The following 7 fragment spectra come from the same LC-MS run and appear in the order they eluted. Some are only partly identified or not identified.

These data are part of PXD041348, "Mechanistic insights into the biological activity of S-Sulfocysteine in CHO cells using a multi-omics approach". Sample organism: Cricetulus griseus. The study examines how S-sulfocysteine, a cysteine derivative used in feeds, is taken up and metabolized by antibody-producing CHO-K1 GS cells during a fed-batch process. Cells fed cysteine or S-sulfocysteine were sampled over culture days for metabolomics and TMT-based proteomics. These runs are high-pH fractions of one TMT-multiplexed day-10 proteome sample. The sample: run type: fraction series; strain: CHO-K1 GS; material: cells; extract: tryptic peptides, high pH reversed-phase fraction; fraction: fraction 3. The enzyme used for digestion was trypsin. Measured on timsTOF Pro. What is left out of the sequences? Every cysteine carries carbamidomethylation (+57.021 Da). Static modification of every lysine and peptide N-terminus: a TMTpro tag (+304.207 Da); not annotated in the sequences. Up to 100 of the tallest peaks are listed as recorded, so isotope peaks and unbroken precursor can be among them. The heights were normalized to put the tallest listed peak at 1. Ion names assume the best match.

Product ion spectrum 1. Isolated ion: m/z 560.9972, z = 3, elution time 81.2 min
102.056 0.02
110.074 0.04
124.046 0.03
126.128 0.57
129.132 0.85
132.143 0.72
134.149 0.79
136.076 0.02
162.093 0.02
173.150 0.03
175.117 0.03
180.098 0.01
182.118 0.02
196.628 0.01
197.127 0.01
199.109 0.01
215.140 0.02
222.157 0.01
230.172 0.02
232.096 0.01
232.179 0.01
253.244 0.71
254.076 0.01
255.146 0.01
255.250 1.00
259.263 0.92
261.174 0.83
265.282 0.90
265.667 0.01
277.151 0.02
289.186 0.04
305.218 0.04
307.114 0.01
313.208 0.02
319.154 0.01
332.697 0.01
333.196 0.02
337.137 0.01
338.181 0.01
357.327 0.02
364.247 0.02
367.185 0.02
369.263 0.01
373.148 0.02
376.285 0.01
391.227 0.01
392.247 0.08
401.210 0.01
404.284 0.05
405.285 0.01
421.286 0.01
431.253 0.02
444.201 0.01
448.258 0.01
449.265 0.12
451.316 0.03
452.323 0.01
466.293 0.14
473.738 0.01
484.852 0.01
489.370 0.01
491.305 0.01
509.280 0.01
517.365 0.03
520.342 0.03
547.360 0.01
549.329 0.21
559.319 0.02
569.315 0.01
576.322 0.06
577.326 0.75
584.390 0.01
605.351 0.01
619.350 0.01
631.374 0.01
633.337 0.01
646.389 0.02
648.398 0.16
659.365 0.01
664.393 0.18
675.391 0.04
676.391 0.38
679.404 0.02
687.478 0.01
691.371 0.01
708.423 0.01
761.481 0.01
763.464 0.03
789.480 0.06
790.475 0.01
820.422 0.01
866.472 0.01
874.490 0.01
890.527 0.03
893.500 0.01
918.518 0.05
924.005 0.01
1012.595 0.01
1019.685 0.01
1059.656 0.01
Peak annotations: 451.316 y1+, 520.342 y2+, 289.186 y3++, 664.393 y4+, 332.697 y4++, 763.464 y5+, 392.247 b1+, 449.265 b2+, 577.326 b3+, 676.391 b4+, 789.480 b5+, 918.518 b6+, 646.389 y4-H2O+, 874.490 y6-H2O+, 431.253 b2-H2O+, 559.319 b3-H2O+, 659.365 b4-NH3+, 364.247 a1+, 549.329 a3+, 648.398 a4+, 761.481 a5+, 890.527 a6+, 102.056 Imm-E, 126.128 reporter ion, 129.132 reporter ion, 132.143 reporter ion, 134.149 reporter ion, 452.323 y1+ 13C
Best match: SGQVLEVSGS[Dehydrated]K
ID confidence: moderate, 80%
Alternatives: SGQVLEVS[Dehydrated]GSK, very weak, 10%
The peaks do not settle the modification site.
Precursor neutral mass: 1679.970 Da

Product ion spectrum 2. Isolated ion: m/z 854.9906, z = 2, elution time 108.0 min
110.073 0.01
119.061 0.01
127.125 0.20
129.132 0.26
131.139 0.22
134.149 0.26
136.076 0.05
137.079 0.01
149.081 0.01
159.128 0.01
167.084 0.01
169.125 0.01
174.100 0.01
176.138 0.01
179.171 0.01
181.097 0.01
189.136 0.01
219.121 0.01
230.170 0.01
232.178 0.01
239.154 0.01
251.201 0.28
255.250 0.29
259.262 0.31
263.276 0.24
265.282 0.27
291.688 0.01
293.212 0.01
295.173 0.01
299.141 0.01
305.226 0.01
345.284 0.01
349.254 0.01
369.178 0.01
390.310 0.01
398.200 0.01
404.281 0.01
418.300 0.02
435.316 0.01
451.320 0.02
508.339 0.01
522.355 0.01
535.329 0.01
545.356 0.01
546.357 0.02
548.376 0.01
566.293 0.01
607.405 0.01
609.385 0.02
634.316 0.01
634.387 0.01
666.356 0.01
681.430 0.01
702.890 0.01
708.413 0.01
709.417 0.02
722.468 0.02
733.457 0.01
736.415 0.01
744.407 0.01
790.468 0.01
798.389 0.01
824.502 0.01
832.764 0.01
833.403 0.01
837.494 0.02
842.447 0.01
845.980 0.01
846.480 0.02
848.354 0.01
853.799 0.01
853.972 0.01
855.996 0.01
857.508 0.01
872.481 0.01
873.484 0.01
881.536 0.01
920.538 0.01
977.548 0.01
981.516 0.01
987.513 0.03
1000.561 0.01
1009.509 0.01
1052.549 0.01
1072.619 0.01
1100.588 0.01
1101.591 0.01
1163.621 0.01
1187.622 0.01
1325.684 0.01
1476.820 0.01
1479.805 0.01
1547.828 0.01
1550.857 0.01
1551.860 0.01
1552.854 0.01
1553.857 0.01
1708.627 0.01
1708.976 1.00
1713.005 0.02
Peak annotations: 451.320 y1+, 522.355 y2+, 609.385 y3+, 722.468 y4+, 837.494 y5+, 1000.561 y6+, 1163.621 y7+, 418.300 b1+, 546.357 b2+, 709.417 b3+, 872.481 b4+, 987.513 b5+, 1100.588 b6+, 1187.622 b7+, 681.430 a3+, 845.980 precursor-H2O++, 846.480 precursor-NH3++, 1708.976 precursor+, 136.076 Imm-Y, 127.125 reporter ion, 129.132 reporter ion, 131.139 reporter ion, 134.149 reporter ion, 137.079 Imm-Y 13C, 873.484 b4+ 13C, 1101.591 b6+ 13C
Best match: LQYYDISAK
ID confidence: strong, 90%
Mass error: -1.5 ppm
Precursor neutral mass: 1707.967 Da

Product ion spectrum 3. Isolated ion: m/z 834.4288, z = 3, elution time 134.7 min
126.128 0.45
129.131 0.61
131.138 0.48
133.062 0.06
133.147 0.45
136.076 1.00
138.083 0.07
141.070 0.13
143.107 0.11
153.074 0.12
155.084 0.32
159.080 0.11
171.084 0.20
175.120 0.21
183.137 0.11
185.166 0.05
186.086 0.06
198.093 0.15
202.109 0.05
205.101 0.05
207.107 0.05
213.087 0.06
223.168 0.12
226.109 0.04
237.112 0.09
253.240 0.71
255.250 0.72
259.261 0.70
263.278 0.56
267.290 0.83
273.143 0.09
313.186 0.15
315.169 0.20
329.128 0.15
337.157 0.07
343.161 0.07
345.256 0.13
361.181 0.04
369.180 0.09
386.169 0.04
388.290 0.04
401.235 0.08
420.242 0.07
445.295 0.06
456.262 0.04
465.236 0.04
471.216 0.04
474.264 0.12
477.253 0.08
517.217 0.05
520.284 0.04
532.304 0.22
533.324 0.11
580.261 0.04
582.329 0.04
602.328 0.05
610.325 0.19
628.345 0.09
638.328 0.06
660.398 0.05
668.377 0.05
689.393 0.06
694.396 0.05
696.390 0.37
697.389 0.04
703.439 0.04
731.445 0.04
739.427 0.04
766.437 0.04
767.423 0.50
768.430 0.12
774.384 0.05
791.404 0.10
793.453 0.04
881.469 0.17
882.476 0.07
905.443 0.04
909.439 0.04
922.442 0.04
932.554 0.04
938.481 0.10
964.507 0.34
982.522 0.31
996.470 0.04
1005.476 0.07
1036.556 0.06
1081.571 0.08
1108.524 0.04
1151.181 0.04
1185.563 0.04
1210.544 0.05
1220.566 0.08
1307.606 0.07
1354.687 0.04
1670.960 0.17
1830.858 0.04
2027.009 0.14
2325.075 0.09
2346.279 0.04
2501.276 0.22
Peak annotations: 175.120 y1+, 361.181 y3+, 474.264 y4+, 628.345 y6+, 791.404 y7+, 922.442 y8+, 1005.476 y9+, 1220.566 y12+, 1307.606 y13+, 420.242 b1+, 533.324 b2+, 696.390 b3+, 767.423 b4+, 881.469 b5+, 982.522 b6+, 1081.571 b7+, 456.262 y4-H2O+, 610.325 y6-H2O+, 774.384 y7-NH3+, 964.507 b6-H2O+, 739.427 a4+, 2501.276 precursor+, 136.076 Imm-Y, 126.128 reporter ion, 129.131 reporter ion, 131.138 reporter ion, 133.147 reporter ion, 697.389 b3+ 13C, 768.430 b4+ 13C, 882.476 b5+ 13C
Best match: DLYANTVLSGGTT[Dehydrated]MYPGIADR
ID confidence: moderate, 80%
Alternatives: DLYANTVLSGGT[Dehydrated]TMYPGIADR, very weak, 10%
The peaks do not settle the modification site.
Precursor neutral mass: 2500.265 Da

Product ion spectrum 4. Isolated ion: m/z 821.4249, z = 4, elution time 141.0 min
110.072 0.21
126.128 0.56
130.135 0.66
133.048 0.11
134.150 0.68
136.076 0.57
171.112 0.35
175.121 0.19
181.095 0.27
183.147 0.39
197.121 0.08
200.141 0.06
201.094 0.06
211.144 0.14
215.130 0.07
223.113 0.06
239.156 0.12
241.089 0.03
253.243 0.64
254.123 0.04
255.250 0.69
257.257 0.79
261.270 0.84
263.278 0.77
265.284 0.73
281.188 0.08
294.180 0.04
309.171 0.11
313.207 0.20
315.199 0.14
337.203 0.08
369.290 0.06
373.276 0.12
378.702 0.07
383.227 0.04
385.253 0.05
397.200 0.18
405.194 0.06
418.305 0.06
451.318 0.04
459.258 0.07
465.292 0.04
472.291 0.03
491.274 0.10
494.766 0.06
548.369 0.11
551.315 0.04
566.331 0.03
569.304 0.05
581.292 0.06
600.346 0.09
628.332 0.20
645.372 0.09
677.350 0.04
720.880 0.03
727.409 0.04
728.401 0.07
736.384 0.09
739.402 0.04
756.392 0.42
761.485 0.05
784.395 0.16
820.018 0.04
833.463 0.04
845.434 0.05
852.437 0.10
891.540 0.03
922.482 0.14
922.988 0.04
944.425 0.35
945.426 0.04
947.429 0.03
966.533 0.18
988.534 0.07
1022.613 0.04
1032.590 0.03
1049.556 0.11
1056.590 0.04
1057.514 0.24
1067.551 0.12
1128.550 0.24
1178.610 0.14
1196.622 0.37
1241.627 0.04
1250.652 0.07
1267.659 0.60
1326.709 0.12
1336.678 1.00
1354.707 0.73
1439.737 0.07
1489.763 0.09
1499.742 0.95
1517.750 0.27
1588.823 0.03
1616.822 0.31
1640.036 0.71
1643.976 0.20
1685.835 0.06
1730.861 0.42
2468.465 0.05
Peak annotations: 175.121 y1+, 385.253 y3+, 472.291 y4+, 569.304 y5+, 784.395 y7+, 944.425 y8+, 1057.514 y9+, 1128.550 y10+, 1241.627 y11+, 1439.737 y13+, 491.274 b2+, 628.332 b3+, 756.392 b4+, 378.702 b4++, 966.533 b6+, 1196.622 b8+, 1267.659 b9+, 1354.707 b10+, 1517.750 b11+, 1616.822 b12+, 1730.861 b13+, 922.482 b14++, 1049.556 b7-H2O+, 1178.610 b8-H2O+, 1250.652 b9-NH3+, 1336.678 b10-H2O+, 1499.742 b11-H2O+, 600.346 a3+, 728.401 a4+, 1489.763 a11+, 1588.823 a12+, 211.144 PL internal, 383.227 PTIA internal, 110.072 Imm-H, 136.076 Imm-Y, 126.128 reporter ion, 130.135 reporter ion, 134.150 reporter ion, 922.988 b14++ 13C, 945.426 y8+ 13C
Best match: ADHQPLTEASYVNLPTIALCNTD[Dehydrated]SPLR
ID confidence: weak, 60%
Alternatives: ADHQPLTEASYVNLPTIALCNT[Dehydrated]DSPLR, very weak, 20%; ADHQPLTEASYVNLPTIALCNTDS[Dehydrated]PLR, very weak, 10%
The peaks do not settle the modification site.
Precursor neutral mass: 3281.670 Da

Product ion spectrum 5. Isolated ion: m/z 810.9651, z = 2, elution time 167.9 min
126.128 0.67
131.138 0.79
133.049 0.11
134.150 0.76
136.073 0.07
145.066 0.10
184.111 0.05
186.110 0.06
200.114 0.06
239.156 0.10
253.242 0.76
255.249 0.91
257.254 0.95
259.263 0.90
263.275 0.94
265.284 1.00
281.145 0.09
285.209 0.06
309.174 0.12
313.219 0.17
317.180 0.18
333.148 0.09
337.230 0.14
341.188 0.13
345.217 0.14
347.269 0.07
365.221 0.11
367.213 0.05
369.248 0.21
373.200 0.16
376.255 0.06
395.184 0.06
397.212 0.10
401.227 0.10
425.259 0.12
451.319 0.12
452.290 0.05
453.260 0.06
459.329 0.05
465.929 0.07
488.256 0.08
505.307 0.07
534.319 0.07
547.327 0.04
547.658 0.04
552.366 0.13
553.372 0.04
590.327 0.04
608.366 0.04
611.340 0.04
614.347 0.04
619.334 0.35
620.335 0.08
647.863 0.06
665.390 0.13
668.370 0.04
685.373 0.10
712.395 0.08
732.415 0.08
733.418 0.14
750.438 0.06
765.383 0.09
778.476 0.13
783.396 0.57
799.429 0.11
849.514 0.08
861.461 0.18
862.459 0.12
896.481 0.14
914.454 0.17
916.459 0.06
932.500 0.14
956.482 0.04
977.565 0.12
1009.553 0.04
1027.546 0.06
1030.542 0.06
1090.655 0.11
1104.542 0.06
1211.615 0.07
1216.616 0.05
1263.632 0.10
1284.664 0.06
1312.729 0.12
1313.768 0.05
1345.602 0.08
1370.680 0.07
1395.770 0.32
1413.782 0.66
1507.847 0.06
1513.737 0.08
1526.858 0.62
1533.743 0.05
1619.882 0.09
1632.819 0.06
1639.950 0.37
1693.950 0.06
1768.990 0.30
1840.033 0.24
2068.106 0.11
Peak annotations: 452.290 b1+, 608.366 b3+, 665.390 b4+, 778.476 b5+, 849.514 b6+, 977.565 b7+, 1090.655 b8+, 126.128 reporter ion, 131.138 reporter ion, 134.150 reporter ion
Best match: FVGGIAQIIAAQE
ID confidence: very weak, 35%
Precursor neutral mass: 1619.916 Da

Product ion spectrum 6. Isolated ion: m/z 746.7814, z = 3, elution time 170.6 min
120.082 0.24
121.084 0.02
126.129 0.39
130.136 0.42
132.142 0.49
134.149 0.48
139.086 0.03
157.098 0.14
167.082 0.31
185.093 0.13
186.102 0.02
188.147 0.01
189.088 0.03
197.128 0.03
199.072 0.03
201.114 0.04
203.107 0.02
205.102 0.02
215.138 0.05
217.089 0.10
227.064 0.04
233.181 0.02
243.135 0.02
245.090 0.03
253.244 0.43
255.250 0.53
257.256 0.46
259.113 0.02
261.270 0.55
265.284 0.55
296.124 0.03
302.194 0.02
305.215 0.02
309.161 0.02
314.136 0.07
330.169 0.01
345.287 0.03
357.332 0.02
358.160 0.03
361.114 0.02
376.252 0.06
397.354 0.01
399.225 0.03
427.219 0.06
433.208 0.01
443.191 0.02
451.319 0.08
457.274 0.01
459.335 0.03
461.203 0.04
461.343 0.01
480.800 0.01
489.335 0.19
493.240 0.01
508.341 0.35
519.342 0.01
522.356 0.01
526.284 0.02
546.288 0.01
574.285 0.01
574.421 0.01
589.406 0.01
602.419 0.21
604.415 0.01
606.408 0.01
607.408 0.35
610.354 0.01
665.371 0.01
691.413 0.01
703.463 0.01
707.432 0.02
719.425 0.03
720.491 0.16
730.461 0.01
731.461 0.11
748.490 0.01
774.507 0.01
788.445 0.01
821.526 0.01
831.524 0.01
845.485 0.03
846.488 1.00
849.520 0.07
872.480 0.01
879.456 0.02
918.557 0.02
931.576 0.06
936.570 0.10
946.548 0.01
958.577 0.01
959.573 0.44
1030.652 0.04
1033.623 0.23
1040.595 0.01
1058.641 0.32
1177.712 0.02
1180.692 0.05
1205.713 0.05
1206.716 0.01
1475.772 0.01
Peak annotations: 451.319 y1+, 508.341 y2+, 607.408 y3+, 720.491 y4+, 936.570 y6+, 1033.623 y7+, 1180.692 y8+, 376.252 b1+, 489.335 b2+, 602.419 b3+, 731.461 b4+, 846.488 b5+, 959.573 b6+, 1058.641 b7+, 1205.713 b8+, 703.463 y4-NH3+, 831.524 y5-H2O+, 918.557 y6-H2O+, 461.343 a2+, 574.421 a3+, 931.576 a6+, 1030.652 a7+, 1177.712 a8+, 157.098 VG internal, 167.082 PS-H2O internal, 185.093 PS internal, 215.138 LE-CO internal, 243.135 LE internal, 296.124 PSE-H2O internal, 314.136 PSE internal, 358.160 LED internal, 399.225 EIVG internal, 427.219 PSEI internal, 461.203 FPSE internal, 526.284 PSEIV internal, 120.082 Imm-F, 305.215 cleaved tag, 126.129 reporter ion, 130.136 reporter ion, 132.142 reporter ion, 134.149 reporter ion, 121.084 Imm-F 13C, 1206.716 b8+ 13C
Best match: AILEDLVFPSEIVGK
ID confidence: very strong, 99%
Mass error: +2.5 ppm
Precursor neutral mass: 2237.322 Da

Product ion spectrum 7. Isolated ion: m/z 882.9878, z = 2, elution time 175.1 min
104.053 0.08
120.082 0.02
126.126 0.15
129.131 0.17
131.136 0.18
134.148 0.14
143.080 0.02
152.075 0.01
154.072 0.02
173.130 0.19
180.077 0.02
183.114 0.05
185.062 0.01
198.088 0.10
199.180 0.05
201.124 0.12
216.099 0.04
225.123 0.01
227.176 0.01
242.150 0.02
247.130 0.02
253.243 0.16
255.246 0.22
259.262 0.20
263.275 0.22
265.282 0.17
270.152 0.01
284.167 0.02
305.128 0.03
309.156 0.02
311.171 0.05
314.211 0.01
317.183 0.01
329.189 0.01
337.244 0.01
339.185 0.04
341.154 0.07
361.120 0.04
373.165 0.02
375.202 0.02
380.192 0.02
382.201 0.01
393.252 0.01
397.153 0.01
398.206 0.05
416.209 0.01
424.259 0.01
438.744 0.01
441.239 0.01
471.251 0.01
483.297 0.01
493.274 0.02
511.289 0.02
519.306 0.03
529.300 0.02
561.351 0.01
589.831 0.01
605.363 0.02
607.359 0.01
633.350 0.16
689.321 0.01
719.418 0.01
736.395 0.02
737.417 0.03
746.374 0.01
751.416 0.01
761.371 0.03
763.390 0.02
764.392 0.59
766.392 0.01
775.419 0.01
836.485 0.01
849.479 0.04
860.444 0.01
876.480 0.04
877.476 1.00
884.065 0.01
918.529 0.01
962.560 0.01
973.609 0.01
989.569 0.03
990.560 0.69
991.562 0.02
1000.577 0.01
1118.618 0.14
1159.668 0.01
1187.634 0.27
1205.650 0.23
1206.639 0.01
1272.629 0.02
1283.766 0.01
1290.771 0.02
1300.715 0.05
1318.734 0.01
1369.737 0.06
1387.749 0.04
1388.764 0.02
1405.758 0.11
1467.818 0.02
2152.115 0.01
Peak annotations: 247.130 y2+, 775.419 y7+, 519.306 b2+, 633.350 b3+, 764.392 b4+, 877.476 b5+, 990.560 b6+, 1118.618 b7+, 1205.650 b8+, 1318.734 b9+, 1405.758 b10+, 746.374 b4-H2O+, 860.444 b5-NH3+, 1187.634 b8-H2O+, 1300.715 b9-H2O+, 1387.749 b10-H2O+, 605.363 a3+, 736.395 a4+, 849.479 a5+, 962.560 a6+, 173.130 SI-CO internal, 183.114 SI-H2O internal, 198.088 QS-H2O internal, 199.180 II-CO internal, 201.124 SI internal, 216.099 QS internal, 227.176 II internal, 242.150 IQ internal, 361.120 DNM internal, 104.053 Imm-M, 126.126 reporter ion, 129.131 reporter ion, 131.136 reporter ion, 134.148 reporter ion, 991.562 b6+ 13C, 1388.764 b10-H2O+ 13C
Best match: VDNMIIQSISLLD
ID confidence: very strong, 99%
Mass error: -3.0 ppm
Precursor neutral mass: 1763.961 Da